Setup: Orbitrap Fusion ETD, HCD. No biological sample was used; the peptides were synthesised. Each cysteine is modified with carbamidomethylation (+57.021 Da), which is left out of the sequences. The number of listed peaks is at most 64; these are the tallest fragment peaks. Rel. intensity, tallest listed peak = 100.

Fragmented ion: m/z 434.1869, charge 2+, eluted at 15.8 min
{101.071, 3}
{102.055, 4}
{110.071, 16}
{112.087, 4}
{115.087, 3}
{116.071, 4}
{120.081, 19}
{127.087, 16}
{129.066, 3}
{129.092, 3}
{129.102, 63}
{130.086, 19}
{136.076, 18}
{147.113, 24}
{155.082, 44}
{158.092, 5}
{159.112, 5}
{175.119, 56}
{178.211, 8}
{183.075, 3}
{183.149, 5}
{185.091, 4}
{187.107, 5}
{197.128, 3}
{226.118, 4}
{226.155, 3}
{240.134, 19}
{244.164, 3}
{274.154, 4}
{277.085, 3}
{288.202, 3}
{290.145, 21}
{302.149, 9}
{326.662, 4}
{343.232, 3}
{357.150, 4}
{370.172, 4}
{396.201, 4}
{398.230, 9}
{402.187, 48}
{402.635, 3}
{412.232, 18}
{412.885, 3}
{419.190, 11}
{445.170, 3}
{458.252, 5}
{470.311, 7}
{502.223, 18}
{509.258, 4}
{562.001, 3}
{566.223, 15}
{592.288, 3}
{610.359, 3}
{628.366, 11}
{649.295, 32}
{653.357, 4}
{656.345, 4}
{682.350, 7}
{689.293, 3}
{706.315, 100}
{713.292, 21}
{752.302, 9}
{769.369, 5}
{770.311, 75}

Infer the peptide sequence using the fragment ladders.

The 2+ precursor at m/z 434.1869 corresponds to a neutral mass of 866.359 Da.

y series from the C-terminal end, starting value H2O + H+ (19.018):
y1 175.119: +156.101 = R
y2 290.145: +115.026 = D
y3 419.190: +129.045 = E
y4 566.223: +147.033 = M(+15.99)
y5 713.292: +147.069 = F
y6 770.311: +57.019 = G
From the last y ion up to MH+: 97.06 = P

b series from the N-terminal end, starting value H+ (1.007):
b2 155.082: +154.075 = possibly G + P
b3 302.149: +147.067 = F

PGFM[Oxidation]EDR is the matched peptide, and its calculated mass is 866.359 Da.

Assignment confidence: high
Assignments:
mz,ion
706.315,y6-64
770.311,y6
175.119,y1
402.187,p-64^2+
155.082,b2
649.295,y5-64
290.145,y2
713.292,y5
120.081,imm. F
502.223,y4-64
127.087,a2
566.223,y4
419.190,y3
302.149,b3
752.302,y6-18
158.092,y1-17
102.055,imm. E
112.087,imm. R-17
357.150,y5^2+
274.154,a3